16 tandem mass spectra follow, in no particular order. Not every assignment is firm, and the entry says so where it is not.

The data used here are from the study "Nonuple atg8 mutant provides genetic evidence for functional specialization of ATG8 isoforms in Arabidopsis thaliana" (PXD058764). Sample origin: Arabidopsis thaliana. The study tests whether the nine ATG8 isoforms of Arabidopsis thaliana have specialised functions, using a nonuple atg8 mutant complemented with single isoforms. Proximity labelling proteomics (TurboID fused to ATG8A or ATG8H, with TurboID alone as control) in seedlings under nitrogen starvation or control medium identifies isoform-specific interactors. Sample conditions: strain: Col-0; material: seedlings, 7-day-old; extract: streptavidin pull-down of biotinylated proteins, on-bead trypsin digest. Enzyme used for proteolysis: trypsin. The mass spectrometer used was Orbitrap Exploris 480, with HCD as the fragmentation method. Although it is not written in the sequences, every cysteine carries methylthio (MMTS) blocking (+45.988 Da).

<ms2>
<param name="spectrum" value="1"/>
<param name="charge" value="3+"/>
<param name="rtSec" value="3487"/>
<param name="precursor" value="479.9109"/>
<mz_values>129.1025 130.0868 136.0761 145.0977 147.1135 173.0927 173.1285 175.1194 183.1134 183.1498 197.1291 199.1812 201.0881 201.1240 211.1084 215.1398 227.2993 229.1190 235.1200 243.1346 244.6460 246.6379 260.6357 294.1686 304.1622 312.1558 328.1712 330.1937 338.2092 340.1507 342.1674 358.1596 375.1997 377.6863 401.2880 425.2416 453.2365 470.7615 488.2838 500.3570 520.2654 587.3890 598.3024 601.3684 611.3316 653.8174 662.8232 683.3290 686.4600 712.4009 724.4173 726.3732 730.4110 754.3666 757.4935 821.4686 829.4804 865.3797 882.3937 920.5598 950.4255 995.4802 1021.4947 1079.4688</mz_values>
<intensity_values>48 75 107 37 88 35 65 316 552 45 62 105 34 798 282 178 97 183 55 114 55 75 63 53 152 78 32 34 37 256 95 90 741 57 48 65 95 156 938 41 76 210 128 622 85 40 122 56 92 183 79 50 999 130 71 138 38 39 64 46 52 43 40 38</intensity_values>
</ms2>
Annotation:
147.1135,y1
488.2838,y4
244.6460,y4 2+
882.3937,y7
995.4802,y8
598.3024,y10 2+
662.8232,y11 2+
243.1346,b2
129.1025,y1-H2O
130.0868,y1-NH3
653.8174,y11-H2O 2+
312.1558,b3-H2O
425.2416,b4-H2O
215.1398,a2
Top candidate: IESLIQEDQNVK + a sodium ion in place of a proton (+21.982 Da) (site open)
How sure: fairly high
Other possibilities: none in contention
Precursor neutral mass: 1436.711 Da

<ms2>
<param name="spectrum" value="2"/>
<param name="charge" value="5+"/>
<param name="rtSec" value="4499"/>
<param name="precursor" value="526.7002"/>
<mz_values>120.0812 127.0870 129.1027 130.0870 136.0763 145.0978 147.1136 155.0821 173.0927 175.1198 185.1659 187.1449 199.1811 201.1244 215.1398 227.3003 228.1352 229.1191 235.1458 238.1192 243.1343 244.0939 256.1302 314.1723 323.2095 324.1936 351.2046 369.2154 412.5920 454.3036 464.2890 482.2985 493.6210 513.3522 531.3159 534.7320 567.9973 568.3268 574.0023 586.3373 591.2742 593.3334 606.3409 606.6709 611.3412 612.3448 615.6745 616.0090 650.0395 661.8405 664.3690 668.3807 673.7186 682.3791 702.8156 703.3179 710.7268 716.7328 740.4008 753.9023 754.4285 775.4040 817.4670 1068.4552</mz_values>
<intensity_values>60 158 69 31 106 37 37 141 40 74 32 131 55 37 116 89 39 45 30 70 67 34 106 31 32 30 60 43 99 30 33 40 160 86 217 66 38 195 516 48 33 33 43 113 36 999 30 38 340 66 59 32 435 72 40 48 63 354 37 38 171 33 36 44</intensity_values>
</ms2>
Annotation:
175.1198,y1
513.3522,y4
412.5920,y10 3+
493.6210,y12 3+
531.3159,y13 3+
574.0023,y14 3+
612.3448,y15 3+
650.0395,y16 3+
673.7186,y17 3+
716.7328,y18 3+
754.4285,y19 3+
155.0821,b2
256.1302,b3
369.2154,b4
482.2985,b5
611.3412,b6
682.3791,b7
238.1192,b3-H2O
351.2046,b4-H2O
464.2890,b5-H2O
593.3334,b6-H2O
664.3690,b7-H2O
127.0870,a2
228.1352,a3
454.3036,a5
187.1449,int. TL-CO
201.1244,int. LD-CO
215.1398,int. TL
229.1191,int. LD
243.1343,int. LE
244.0939,int. DQ
314.1723,int. LEA
Top candidate: GPTLLEALDQINEPK[+42.0470]RPSDKPLR
How sure: medium
Other possibilities: none in contention
Precursor neutral mass: 2628.465 Da

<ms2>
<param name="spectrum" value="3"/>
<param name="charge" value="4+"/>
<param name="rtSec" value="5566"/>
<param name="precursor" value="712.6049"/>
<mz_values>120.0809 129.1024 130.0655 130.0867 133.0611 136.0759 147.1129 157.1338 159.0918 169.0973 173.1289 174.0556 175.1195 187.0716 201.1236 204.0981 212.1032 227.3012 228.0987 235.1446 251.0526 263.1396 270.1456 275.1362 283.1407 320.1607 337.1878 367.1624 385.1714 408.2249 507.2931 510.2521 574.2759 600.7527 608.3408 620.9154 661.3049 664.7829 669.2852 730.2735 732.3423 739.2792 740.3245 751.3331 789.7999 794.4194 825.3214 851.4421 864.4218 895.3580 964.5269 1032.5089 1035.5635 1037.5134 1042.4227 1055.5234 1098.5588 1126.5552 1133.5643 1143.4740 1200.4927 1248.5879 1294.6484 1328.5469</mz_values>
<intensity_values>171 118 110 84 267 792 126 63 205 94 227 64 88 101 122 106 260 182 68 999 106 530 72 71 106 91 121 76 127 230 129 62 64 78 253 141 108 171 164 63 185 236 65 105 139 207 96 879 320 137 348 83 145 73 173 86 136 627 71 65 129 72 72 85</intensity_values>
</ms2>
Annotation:
147.1129,y1
337.1878,y2
169.0973,y2 2+
408.2249,y3
507.2931,y4
608.3408,y5
794.4194,y6
851.4421,y7
964.5269,y8
1035.5635,y9
263.1396,b2
1055.5234,b9
1126.5552,b10
1294.6484,b12
129.1024,y1-H2O
130.0867,y1-NH3
320.1607,y2-NH3
1037.5134,b9-H2O
235.1446,a2
1098.5588,a10
173.1289,int. TV-CO
201.1236,int. TV
270.1456,int. PAT
385.1714,int. PATD
136.0759,imm Y
159.0918,imm W
Top candidate: YVLTGRYDSAPATDGSGTALGWTVAW[+3.9949]K
How sure: fairly high
Other possibilities: none in contention
Modifications: oxidation to kynurenine on W26 | Share of listed intensity explained: 60% | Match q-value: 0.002 | Precursor neutral mass: 2846.390 Da

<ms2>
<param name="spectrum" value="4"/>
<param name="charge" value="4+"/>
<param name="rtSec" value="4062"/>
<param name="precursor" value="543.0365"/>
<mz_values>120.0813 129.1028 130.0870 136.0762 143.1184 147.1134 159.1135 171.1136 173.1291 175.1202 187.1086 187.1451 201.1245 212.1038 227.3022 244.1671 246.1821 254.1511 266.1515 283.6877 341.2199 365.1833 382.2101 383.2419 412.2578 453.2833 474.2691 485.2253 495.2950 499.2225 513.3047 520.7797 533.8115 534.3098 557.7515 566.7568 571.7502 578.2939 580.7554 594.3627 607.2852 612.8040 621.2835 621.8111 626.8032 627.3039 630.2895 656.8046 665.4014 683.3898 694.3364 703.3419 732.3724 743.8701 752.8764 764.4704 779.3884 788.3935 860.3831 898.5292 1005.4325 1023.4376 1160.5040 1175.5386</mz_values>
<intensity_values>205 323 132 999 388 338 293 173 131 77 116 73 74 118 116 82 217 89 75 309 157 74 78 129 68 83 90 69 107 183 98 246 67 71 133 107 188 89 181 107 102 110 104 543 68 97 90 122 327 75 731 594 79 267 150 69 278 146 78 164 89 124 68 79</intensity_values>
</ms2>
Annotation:
147.1134,y1
246.1821,y2
383.2419,y3
520.7797,y9 2+
578.2939,y10 2+
612.8040,y11 2+
694.3364,y12 2+
743.8701,y13 2+
779.3884,y14 2+
171.1136,b2
412.2578,b4
513.3047,b5
129.1028,y1-H2O
130.0870,y1-NH3
495.2950,b5-H2O
594.3627,b6-H2O
665.4014,b7-H2O
764.4704,b8-H2O
143.1184,a2
173.1291,int. TV-CO
201.1245,int. TV
136.0762,imm Y
Top candidate: LGIQTVAVYS[-18.0106]DADRDSLHVK
How sure: very low
Other possibilities: LGIQT[-18.0106]VAVYSDADRDSLHVK - very low
Precursor neutral mass: 2168.117 Da

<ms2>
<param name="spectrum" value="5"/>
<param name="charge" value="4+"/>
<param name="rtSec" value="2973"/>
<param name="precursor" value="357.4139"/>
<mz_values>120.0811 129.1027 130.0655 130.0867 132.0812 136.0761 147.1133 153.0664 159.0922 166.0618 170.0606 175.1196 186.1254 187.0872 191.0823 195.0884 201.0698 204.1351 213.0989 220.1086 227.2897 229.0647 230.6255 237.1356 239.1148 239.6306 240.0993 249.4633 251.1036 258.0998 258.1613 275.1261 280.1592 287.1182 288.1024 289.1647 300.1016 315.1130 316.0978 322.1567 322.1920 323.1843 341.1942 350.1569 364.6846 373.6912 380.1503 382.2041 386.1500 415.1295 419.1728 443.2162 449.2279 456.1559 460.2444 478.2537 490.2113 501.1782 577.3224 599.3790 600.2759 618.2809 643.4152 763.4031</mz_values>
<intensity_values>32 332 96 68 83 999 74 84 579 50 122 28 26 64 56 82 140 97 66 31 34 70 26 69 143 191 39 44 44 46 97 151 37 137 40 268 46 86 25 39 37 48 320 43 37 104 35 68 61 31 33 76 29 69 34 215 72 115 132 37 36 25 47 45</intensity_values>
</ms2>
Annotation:
147.1133,y1
204.1351,y2
341.1942,y3
478.2537,y4
239.6306,y4 2+
577.3224,y5
289.1647,y5 2+
763.4031,y6
382.2041,y6 2+
315.1130,b3
386.1500,b4
501.1782,b5
129.1027,y1-H2O
130.0867,y1-NH3
186.1254,y2-H2O
323.1843,y3-H2O
460.2444,y4-H2O
373.6912,y6-NH3 2+
166.0618,b2-H2O
287.1182,a3
195.0884,int. HG
201.0698,int. S[-18.0106]M
237.1356,int. VH
275.1261,int. HH
136.0761,imm Y
159.0922,imm W
Top candidate: NS[-18.0106]MADYWVHHGK
How sure: medium
Other possibilities: NSMAD[-18.0106]YWVHHGK - very low
Precursor neutral mass: 1425.626 Da

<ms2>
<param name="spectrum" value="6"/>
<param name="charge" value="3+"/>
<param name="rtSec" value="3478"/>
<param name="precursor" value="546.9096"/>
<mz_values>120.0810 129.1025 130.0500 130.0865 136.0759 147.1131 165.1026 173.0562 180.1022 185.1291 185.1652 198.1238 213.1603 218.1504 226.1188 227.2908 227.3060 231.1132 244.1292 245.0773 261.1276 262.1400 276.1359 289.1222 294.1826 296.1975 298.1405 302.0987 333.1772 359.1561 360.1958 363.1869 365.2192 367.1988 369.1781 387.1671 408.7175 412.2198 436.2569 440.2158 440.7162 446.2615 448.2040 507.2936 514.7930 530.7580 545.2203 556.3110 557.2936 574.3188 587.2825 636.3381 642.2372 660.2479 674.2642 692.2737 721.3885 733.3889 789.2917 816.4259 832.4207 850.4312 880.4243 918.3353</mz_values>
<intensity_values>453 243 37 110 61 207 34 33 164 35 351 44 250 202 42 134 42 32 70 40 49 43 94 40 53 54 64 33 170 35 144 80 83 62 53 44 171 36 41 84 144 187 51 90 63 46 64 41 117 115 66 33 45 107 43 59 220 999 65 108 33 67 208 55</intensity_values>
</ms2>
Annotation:
147.1131,y1
218.1504,y2
333.1772,y3
446.2615,y4
574.3188,y5
721.3885,y6
850.4312,y7
244.1292,b2
359.1561,b3
545.2203,b5
660.2479,b6
789.2917,b7
918.3353,b8
129.1025,y1-H2O
130.0865,y1-NH3
556.3110,y5-H2O
557.2936,y5-NH3
832.4207,y7-H2O
226.1188,b2-H2O
642.2372,b6-H2O
302.0987,int. DGE
120.0810,imm F
Top candidate: N[+0.9840]KDGEDEEFQIDAK
How sure: high
Other possibilities: none in contention
Modifications: deamidation on N1 | Share of listed intensity explained: 38% | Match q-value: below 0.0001 | Precursor neutral mass: 1637.707 Da

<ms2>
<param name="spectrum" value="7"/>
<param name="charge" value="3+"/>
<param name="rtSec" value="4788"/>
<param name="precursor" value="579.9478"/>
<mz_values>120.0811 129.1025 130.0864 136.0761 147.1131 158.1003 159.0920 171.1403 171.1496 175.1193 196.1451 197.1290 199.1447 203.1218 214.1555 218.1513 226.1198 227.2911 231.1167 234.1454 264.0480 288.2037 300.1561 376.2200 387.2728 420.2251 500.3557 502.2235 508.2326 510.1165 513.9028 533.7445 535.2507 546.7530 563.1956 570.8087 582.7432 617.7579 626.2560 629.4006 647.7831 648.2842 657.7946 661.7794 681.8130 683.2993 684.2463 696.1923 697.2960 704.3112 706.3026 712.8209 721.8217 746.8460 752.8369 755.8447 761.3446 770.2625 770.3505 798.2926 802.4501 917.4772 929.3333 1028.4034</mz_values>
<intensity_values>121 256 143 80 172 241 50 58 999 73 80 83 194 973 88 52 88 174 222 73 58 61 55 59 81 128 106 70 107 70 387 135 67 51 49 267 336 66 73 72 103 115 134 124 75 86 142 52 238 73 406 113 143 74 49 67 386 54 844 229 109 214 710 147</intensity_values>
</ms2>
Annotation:
147.1131,y1
218.1513,y2
376.2200,y4
657.7946,y12 2+
721.8217,y13 2+
770.3505,y14 2+
513.9028,y14 3+
199.1447,b2
129.1025,y1-H2O
130.0864,y1-NH3
712.8209,y13-H2O 2+
761.3446,y14-H2O 2+
171.1496,a2
120.0811,imm F
159.0920,imm W
Top candidate: VVPQAGQVWFPDSAAK, carrying a calcium ion in place of two protons (+37.947 Da) at an undetermined site
How sure: low
Other possibilities: none in contention
Precursor neutral mass: 1736.822 Da

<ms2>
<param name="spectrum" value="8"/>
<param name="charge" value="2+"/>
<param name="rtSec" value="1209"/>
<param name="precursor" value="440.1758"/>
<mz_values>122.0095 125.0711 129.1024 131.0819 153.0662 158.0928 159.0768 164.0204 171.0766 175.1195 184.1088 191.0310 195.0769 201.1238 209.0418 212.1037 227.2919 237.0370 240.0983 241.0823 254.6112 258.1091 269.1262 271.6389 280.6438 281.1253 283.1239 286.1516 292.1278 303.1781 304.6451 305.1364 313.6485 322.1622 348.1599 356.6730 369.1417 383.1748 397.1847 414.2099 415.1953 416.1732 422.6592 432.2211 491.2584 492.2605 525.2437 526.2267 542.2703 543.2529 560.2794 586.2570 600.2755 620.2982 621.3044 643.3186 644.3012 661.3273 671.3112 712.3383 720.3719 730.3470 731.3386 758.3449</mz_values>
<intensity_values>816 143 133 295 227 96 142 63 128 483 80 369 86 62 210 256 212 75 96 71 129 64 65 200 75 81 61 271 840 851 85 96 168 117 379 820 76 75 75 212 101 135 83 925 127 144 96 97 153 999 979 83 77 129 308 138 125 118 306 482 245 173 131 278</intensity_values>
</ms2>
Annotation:
175.1195,y1
303.1781,y2
432.2211,y3
560.2794,y4
280.6438,y4 2+
643.3186,y5
322.1622,y5 2+
730.3470,y6
237.0370,b2
158.0928,y1-NH3
286.1516,y2-NH3
414.2099,y3-H2O
415.1953,y3-NH3
542.2703,y4-H2O
543.2529,y4-NH3
271.6389,y4-H2O 2+
313.6485,y5-NH3 2+
712.3383,y6-H2O
356.6730,y6-H2O 2+
122.0095,a1
209.0418,a2
153.0662,int. ST[-18.0106]-H2O
171.0766,int. ST[-18.0106]
184.1088,int. T[-18.0106]Q-CO
212.1037,int. T[-18.0106]Q
240.0983,int. QE-H2O
258.1091,int. QE
Top candidate: CST[-18.0106]QEQR
How sure: medium
Other possibilities: CS[-18.0106]TQEQR - very low
Precursor neutral mass: 878.337 Da

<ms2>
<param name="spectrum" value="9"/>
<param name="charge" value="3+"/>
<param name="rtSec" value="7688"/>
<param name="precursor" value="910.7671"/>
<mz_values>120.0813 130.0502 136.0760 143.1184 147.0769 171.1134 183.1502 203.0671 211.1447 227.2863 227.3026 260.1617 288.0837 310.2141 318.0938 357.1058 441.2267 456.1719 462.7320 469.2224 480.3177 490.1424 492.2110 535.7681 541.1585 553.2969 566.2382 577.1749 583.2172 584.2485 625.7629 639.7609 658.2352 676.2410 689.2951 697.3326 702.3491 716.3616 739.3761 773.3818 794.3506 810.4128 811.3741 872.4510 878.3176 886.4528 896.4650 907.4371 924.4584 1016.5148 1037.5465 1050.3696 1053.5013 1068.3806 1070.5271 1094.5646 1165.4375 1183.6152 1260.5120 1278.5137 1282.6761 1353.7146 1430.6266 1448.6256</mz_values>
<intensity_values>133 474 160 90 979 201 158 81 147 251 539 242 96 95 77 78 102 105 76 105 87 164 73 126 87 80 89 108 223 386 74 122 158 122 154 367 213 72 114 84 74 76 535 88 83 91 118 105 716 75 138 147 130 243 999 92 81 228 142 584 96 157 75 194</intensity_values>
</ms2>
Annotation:
147.0769,y1
260.1617,y2
739.3761,y6
886.4528,y7
1070.5271,y9
535.7681,y9 2+
1183.6152,y10
1282.6761,y11
1353.7146,y12
203.0671,b2
318.0938,b3
490.1424,b5
577.1749,b6
676.2410,b7
1068.3806,b11
1165.4375,b12
1278.5137,b13
1448.6256,b15
130.0502,y1-NH3
1053.5013,y9-NH3
357.1058,b4-H2O
658.2352,b7-H2O
878.3176,b9-H2O
1050.3696,b11-H2O
1260.5120,b13-H2O
1430.6266,b15-H2O
143.1184,int. VA-CO
171.1134,int. VA
183.1502,int. PL-CO
211.1447,int. PL
288.0837,int. DDG
310.2141,int. PLV
469.2224,int. PSFH
480.3177,int. PLVAV
584.2485,int. PSFHD
697.3326,int. PSFHDI
120.0813,imm F
136.0760,imm Y
Top candidate: SDDGDSVGYGDPLVAVLPSFHDINIQ
How sure: high
Other possibilities: none in contention
Modifications: none | Share of listed intensity explained: 65% | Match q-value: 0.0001 | Precursor neutral mass: 2729.279 Da | Cleavage: one end was not made by the enzyme

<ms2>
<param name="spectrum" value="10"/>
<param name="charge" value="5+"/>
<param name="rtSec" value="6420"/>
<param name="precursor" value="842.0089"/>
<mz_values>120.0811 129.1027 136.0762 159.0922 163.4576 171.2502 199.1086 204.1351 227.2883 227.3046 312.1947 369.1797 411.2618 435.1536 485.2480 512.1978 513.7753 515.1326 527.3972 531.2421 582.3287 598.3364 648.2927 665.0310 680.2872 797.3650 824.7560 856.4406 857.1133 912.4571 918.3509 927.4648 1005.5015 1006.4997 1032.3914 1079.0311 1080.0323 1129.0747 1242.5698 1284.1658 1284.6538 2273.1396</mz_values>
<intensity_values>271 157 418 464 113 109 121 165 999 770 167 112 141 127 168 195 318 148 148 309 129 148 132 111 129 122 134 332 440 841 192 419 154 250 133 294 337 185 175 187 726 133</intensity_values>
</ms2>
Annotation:
204.1351,y2
531.2421,y5
912.4571,y16 2+
1005.5015,y17 2+
1079.0311,y18 2+
1284.1658,y22 2+
856.4406,y22 3+
485.2480,b5
598.3364,b6
927.4648,b10
513.7753,b11 2+
129.1027,y1-H2O
680.2872,b14-H2O 2+
199.1086,int. PT
312.1947,int. PTL
411.2618,int. VPTL
582.3287,int. PNELK
120.0811,imm F
136.0762,imm Y
159.0922,imm W
Top candidate: GRN[+0.9840]GVLGTGNVSDCYVPTLVFWPNELKPEKEEVPDDGK
How sure: fairly high
Other possibilities: none in contention
Modifications: deamidation on N3 | Share of listed intensity explained: 48% | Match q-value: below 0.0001 | Precursor neutral mass: 4205.008 Da

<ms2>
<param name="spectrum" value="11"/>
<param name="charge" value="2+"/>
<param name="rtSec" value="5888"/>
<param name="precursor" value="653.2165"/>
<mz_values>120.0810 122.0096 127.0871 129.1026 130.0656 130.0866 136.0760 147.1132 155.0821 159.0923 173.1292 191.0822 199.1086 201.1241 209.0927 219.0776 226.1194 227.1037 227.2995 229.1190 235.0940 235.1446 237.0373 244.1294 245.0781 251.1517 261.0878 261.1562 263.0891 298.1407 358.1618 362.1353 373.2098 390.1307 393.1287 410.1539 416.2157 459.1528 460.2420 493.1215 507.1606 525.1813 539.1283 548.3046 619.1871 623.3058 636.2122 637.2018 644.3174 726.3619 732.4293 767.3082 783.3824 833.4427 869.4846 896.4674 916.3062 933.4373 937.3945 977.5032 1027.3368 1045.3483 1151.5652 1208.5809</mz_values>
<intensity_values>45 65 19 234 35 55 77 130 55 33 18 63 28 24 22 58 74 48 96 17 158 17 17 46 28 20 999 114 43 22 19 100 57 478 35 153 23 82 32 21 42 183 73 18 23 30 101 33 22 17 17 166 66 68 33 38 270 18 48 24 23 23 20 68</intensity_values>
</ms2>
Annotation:
147.1132,y1
261.1562,y2
410.1539,y3
525.1813,y4
767.3082,y6
916.3062,y7
1045.3483,y8
261.0878,b2
390.1307,b3
539.1283,b4
129.1026,y1-H2O
130.0866,y1-NH3
244.1294,y2-NH3
393.1287,y3-NH3
636.2122,y5-H2O
637.2018,y5-NH3
1027.3368,y8-H2O
362.1353,a3
235.0940,int. CI-CO
245.0781,int. ED
263.0891,int. CI
358.1618,int. IED
507.1606,int. CIED
136.0760,imm Y
Top candidate: YN[-17.0265]ECIEDCNK
How sure: medium
Other possibilities: none in contention
Precursor neutral mass: 1304.418 Da

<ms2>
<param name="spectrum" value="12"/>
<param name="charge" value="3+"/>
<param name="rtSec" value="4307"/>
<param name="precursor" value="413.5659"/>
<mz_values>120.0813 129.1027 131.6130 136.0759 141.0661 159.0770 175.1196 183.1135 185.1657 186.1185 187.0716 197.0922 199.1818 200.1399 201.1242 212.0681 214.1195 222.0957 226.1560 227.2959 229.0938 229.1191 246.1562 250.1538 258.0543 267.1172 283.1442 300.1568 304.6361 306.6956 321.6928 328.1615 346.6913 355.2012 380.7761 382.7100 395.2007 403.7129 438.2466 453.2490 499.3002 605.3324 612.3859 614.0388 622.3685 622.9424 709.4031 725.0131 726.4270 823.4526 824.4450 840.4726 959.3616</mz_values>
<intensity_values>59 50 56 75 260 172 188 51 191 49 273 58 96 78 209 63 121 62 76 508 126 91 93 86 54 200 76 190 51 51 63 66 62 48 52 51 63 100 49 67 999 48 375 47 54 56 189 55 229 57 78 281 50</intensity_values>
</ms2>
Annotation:
175.1196,y1
246.1562,y2
499.3002,y5
250.1538,y5 2+
612.3859,y6
306.6956,y6 2+
726.4270,y7
840.4726,y8
187.0716,b2
300.1568,b3
709.4031,y7-NH3
355.2012,y7-NH3 2+
823.4526,y8-NH3
159.0770,a2
141.0661,int. GT[-18.0106]
201.1242,int. DL-CO
214.1195,int. VN
229.0938,int. NN
229.1191,int. DL
328.1615,int. VNN
Top candidate: ADLVNNLGT[-18.0106]IAR
How sure: fairly high
Other possibilities: none in contention
Modifications: dehydration on T9 | Share of listed intensity explained: 60% | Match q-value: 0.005 | Precursor neutral mass: 1237.676 Da

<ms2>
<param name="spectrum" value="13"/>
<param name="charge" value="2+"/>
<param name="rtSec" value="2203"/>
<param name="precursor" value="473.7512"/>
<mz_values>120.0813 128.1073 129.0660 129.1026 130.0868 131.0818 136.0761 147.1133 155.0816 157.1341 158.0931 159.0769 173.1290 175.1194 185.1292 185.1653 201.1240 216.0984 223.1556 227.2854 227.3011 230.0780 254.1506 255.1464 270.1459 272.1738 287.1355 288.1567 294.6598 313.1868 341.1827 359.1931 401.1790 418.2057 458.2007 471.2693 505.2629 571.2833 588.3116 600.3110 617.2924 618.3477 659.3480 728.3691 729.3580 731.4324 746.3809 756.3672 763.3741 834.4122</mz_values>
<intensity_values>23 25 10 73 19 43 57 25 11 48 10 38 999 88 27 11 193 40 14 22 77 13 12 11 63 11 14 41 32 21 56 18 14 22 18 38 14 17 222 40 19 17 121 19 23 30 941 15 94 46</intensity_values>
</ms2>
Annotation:
175.1194,y1
418.2057,y3
588.3116,y5
294.6598,y5 2+
659.3480,y6
746.3809,y7
201.1240,b2
288.1567,b3
359.1931,b4
158.0931,y1-NH3
287.1355,y2-NH3
401.1790,y3-NH3
458.2007,y4-NH3
571.2833,y5-NH3
728.3691,y7-H2O
729.3580,y7-NH3
270.1459,b3-H2O
341.1827,b4-H2O
173.1290,a2
131.0818,int. SA-CO
157.1341,int. AI-CO
159.0769,int. SA
185.1292,int. AI
Top candidate: SISAIGNER
How sure: high
Other possibilities: none in contention
Modifications: none | Share of listed intensity explained: 80% | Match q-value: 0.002 | Precursor neutral mass: 945.488 Da | Cleavage: one end was not made by the enzyme

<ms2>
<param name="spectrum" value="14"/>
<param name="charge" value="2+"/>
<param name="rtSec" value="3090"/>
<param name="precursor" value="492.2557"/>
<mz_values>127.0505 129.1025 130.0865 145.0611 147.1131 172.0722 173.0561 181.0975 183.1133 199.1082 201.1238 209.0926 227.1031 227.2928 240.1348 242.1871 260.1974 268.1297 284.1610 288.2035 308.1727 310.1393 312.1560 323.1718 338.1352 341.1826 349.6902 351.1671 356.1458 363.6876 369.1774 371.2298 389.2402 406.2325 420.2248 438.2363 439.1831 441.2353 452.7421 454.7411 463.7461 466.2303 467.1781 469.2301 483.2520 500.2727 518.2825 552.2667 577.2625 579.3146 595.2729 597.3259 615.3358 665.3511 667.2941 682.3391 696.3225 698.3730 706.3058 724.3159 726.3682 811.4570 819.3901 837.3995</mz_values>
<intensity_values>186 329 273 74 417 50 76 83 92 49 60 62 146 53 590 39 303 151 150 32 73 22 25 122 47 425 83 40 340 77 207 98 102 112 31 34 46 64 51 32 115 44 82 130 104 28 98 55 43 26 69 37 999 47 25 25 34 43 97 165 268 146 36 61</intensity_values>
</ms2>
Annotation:
147.1131,y1
260.1974,y2
389.2402,y3
518.2825,y4
615.3358,y5
308.1727,y5 2+
698.3730,y6
349.6902,y6 2+
811.4570,y7
406.2325,y7 2+
463.7461,y8 2+
173.0561,b2
369.1774,b4
466.2303,b5
595.2729,b6
724.3159,b7
837.3995,b8
129.1025,y1-H2O
130.0865,y1-NH3
242.1871,y2-H2O
371.2298,y3-H2O
500.2727,y4-H2O
597.3259,y5-H2O
454.7411,y8-H2O 2+
268.1297,b3-H2O
351.1671,b4-H2O
577.2625,b6-H2O
706.3058,b7-H2O
819.3901,b8-H2O
145.0611,a2
341.1826,a4
438.2363,a5
696.3225,a7
483.2520,p-H2O 2+
181.0975,int. T[-18.0106]P
199.1082,int. PE-CO
209.0926,int. PE-H2O
227.1031,int. PE
310.1393,int. T[-18.0106]PE
312.1560,int. DLT[-18.0106]
338.1352,int. PEE-H2O
356.1458,int. PEE
439.1831,int. T[-18.0106]PEE
469.2301,int. PEEL
Top candidate: GDLT[-18.0106]PEELK
How sure: fairly high
Other possibilities: none in contention
Modifications: dehydration on T4 | Share of listed intensity explained: 74% | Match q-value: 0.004 | Precursor neutral mass: 982.497 Da

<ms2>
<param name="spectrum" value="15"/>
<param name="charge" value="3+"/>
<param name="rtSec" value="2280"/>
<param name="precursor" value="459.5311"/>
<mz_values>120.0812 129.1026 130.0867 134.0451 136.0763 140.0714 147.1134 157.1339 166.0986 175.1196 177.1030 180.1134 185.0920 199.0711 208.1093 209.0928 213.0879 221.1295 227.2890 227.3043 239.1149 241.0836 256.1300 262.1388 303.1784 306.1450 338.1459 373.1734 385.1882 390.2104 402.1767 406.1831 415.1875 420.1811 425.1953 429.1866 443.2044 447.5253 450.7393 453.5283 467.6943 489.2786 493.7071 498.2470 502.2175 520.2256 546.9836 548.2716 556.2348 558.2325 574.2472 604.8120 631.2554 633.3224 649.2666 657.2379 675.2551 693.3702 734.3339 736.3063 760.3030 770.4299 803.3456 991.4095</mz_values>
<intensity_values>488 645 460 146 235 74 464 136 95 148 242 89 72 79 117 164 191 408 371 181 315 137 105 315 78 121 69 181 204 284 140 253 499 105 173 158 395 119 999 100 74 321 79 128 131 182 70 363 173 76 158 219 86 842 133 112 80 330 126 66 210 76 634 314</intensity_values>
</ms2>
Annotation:
147.1134,y1
262.1388,y2
520.2256,y4
649.2666,y5
803.3456,y7
402.1767,y7 2+
467.6943,y8 2+
991.4095,y9
239.1149,b2
443.2044,b4
574.2472,b5
429.1866,b8 2+
493.7071,b9 2+
558.2325,b10 2+
129.1026,y1-H2O
130.0867,y1-NH3
373.1734,y3-H2O
502.2175,y4-H2O
631.2554,y5-H2O
425.1953,b4-H2O
556.2348,b5-H2O
420.1811,b8-H2O 2+
453.5283,p-H2O 3+
306.1450,int. TFG
120.0812,imm F
Top candidate: HTFGMAT[-18.0106]EEEDK
How sure: fairly high
Other possibilities: none in contention
Modifications: dehydration on T7 | Share of listed intensity explained: 42% | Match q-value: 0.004 | Precursor neutral mass: 1375.571 Da

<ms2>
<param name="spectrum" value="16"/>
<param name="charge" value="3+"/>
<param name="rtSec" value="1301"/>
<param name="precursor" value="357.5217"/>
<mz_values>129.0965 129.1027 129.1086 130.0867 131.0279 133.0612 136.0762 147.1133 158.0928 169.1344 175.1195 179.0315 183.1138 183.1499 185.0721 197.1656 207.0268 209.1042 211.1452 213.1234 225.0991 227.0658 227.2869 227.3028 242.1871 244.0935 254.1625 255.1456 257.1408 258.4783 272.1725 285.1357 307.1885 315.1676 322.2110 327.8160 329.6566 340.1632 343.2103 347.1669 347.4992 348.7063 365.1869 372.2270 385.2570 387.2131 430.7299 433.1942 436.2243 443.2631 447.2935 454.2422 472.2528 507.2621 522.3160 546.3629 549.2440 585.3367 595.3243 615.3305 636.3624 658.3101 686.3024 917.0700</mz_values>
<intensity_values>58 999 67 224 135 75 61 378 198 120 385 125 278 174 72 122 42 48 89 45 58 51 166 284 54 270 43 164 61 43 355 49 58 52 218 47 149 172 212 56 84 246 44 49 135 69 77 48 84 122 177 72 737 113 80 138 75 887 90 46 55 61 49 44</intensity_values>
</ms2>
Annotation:
175.1195,y1
272.1725,y2
385.2570,y3
522.3160,y4
636.3624,y5
387.2131,y6 2+
258.4783,y6 3+
430.7299,y7 2+
549.2440,b5
686.3024,b6
158.0928,y1-NH3
254.1625,y2-H2O
255.1456,y2-NH3
183.1138,a2
658.3101,a6
Top candidate: [-18.0106]-EVSHNHLPR
How sure: medium
Other possibilities: none in contention
Precursor neutral mass: 1069.543 Da